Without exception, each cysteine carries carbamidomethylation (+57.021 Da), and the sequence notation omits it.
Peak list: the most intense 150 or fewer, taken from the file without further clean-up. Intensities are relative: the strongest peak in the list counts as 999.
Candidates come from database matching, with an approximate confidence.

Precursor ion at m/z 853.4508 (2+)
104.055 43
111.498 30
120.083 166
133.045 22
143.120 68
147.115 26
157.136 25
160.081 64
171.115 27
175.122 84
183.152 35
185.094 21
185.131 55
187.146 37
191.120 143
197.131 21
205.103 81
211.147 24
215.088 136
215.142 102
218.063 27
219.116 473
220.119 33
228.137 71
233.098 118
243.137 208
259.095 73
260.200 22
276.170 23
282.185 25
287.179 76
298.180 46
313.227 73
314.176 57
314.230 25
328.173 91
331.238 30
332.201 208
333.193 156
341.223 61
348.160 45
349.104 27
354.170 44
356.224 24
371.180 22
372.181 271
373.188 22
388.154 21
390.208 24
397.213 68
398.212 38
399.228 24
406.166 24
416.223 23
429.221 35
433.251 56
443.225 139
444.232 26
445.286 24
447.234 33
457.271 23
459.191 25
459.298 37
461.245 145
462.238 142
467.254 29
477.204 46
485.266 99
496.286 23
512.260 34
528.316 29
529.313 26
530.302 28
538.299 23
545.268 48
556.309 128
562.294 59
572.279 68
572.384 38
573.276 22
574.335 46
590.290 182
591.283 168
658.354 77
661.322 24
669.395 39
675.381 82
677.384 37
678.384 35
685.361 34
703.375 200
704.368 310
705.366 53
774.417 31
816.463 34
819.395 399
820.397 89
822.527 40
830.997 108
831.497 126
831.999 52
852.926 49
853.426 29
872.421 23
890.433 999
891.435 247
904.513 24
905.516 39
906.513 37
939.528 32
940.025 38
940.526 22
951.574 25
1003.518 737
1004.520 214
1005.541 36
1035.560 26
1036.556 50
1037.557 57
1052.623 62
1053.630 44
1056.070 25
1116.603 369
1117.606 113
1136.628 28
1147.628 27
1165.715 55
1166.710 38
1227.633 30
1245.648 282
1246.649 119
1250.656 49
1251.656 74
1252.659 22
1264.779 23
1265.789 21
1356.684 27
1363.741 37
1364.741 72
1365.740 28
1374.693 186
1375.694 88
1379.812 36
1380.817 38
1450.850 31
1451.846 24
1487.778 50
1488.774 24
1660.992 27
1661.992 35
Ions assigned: 175.122 y1, 276.170 y2, 333.193 y3, 462.238 y4, 591.283 y5, 704.368 y6, 819.395 y7, 890.433 y8, 1003.518 y9, 1116.603 y10, 1245.648 y11, 1374.693 y12, 1487.778 y13, 219.116 b2, 332.201 b3, 461.245 b4, 590.290 b5, 703.375 b6, 816.463 b7, 872.421 y8-18, 1227.633 y11-18, 1356.684 y12-18, 572.279 b5-18, 685.361 b6-18, 191.120 a2, 433.251 a4, 562.294 a5, 675.381 a6, 157.136 int AL-28, 185.131 int AL, 215.142 int LE-28, 243.137 int LE, 259.095 int EE, 314.176 int ALE, 354.170 int LEE-18, 356.224 int ELI, 372.181 int LEE, 485.266 int LEEL, 120.083 F immonium, 220.119 b2 M+1, 373.188 int LEE M+1, 705.366 y6 M+1, 820.397 y7 M+1, 891.435 y8 M+1, 1004.520 y9 M+1, 1117.606 y10 M+1, 1246.649 y11 M+1, 1375.694 y12 M+1, 1488.774 y13 M+1
Top candidate: FALEELIADLEEGTR
Chance of being right: 99%
Modified residues: none
Explained intensity: 64%
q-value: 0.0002
Taxon: Carnobacterium maltaromaticum
Precursor neutral mass: 1704.887 Da
Likely also present: GIGIIDVMNLFGAGAVR/2 at m/z 851.98, with 171.115 b2, 228.137 b3, 341.223 b4, 677.384 y7, 904.513 y9, 1035.560 y10

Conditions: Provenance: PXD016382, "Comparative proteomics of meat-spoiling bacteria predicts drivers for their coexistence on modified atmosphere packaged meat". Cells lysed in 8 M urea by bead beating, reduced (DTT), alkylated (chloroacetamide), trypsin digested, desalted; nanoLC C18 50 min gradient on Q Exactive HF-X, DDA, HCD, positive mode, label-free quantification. Recorded for this sample: material: bacterial cells; medium: meat simulation medium; time: exponential growth phase. Protease: trypsin. Instrument: Q Exactive HF-X (fragmentation by HCD).